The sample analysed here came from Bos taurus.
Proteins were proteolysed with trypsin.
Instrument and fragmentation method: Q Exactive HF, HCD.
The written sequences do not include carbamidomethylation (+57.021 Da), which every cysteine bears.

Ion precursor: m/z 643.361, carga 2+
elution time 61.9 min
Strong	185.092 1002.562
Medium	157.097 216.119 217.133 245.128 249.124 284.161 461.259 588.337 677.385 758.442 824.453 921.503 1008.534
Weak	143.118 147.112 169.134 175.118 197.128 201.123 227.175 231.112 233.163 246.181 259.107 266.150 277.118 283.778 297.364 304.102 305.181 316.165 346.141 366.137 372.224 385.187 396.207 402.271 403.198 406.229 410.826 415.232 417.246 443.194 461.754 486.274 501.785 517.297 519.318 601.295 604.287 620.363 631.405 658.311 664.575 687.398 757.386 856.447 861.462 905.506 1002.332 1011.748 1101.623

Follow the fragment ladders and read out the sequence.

Precursor m/z = 643.361, charge = 2+, neutral mass = 1284.707 Da.

Beginning at water plus a proton (19.018), read the y ions from the C-terminus:
y1 147.112: +128.094 = K
y2 246.181: +99.069 = V
y(n) 402.271: +156.090 = maybe R, or G + V; order not shown
y(n) 517.297: +115.026 = a mass that would fit D
y(n) 588.337: +71.040 = A
y(n) 687.398: +99.061 = V
y(n) 758.442: +71.044 = A
y(n) 905.506: +147.064 = F
y(n) 1002.562: +97.056 = P
y(n) 1101.623: +99.061 = V
Gap from the last y ion to MH+: 184.09 = maybe P + S; order not shown

The b series is read from the N-terminus and starts from a proton (1.007):
b2 185.092: +184.085 = maybe P + S; order not shown
b3 284.161: +99.069 = V

The steps fix [184.085 Da]VPFAVA[115.026 Da][156.090 Da]VK, where a mass stands for residues that they leave open.

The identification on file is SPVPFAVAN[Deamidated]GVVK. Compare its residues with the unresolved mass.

Gap 184.085 -> SP (184.085)
Gap 115.026 -> N[Deamidated] (115.027)
Gap 156.090 -> GV (156.090)
Whole peptide: calculated 1284.708 Da, measured 1284.707.

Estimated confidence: secure, 99%
Peak labels: [(147.112, "y1"), (246.181, "y2"), (402.271, "y4"), (517.297, "y5"), (588.337, "y6"), (687.398, "y7"), (758.442, "y8"), (905.506, "y9"), (1002.562, "y10"), (501.785, "y10(2+)"), (1101.623, "y11"), (185.092, "b2"), (284.161, "b3"), (266.150, "b3-H2O"), (157.097, "a2"), (169.134, "int(PV-CO)"), (197.128, "int(PV)"), (217.133, "int(PF-CO)"), (245.128, "int(PF)"), (316.165, "int(PFA)"), (415.232, "int(VPFA)"), (486.274, "int(PFAVA)"), (601.295, "int(PFAVAN[Deamidated])")]